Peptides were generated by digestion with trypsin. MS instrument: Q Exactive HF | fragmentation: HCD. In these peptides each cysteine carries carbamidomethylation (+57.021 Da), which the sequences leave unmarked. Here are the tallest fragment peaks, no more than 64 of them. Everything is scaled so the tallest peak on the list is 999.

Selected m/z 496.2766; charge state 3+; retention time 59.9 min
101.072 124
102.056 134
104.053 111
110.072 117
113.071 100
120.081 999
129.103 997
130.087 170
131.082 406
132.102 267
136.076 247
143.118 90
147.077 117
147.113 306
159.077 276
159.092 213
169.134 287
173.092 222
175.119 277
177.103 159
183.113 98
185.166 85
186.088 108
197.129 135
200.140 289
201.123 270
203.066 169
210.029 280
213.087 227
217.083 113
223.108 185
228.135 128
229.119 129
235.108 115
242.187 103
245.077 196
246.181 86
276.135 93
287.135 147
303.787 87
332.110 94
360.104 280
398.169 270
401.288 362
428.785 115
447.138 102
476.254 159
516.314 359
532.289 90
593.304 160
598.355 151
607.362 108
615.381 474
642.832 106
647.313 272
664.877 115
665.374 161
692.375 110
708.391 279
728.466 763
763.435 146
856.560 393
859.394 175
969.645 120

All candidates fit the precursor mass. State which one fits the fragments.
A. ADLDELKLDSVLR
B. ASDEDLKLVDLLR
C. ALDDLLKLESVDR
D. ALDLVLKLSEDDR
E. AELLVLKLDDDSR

Final answer: B, ASDEDLKLVDLLR. Matched b and y ions per candidate: 2 for A, 12 for B, 3 for C, 2 for D and 2 for E.

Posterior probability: 99%
Identified fragments: imm. E (102.06) | a2 (131.08) | b2 (159.08) | y1 (175.12) | internal SDE (332.11) | internal DED (360.10) | y3 (401.29) | y7++ (428.79) | internal SDED (447.14) | y4 (516.31) | y5-NH3 (598.36) | y10++ (607.36) | y5 (615.38) | y11++ (664.88) | y11++ M+1 (665.37) | y12++ (708.39) | y6 (728.47) | y7 (856.56) | y8 (969.65)